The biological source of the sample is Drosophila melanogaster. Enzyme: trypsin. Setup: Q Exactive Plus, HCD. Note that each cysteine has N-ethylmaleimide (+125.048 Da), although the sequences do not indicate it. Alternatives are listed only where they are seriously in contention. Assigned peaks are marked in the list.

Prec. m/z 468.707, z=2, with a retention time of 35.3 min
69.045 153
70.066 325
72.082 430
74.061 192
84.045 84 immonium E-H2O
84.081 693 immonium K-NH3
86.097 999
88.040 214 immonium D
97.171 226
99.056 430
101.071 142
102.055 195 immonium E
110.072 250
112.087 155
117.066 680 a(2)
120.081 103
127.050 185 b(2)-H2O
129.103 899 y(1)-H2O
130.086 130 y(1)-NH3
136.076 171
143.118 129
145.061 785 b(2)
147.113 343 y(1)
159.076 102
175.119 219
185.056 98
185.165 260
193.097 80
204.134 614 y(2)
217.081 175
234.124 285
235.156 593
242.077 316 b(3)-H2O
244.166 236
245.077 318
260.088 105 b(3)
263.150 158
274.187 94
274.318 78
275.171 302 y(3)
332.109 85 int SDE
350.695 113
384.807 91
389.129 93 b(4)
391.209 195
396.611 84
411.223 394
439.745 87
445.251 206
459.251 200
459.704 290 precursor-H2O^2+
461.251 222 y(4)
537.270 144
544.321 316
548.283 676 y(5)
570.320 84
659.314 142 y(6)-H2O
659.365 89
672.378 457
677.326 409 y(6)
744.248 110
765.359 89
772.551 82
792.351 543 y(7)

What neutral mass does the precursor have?
935.399 Da [(m/z − 1.00728) × 2].

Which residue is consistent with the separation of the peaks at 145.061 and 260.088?
The step is 115.027; aspartate (D) has residue mass 115.027 and matches it.

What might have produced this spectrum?
GSDESWAGK - 99%

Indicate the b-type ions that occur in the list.
b2, b3 and b4.

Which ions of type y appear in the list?
y1, y2, y3, y4, y5, y6 and y7.

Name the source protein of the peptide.
Dilute class unconventional myosin, isoform C (didum, A1Z6Z8), residues 528 to 536 (not unique: other genes encoding it, 1).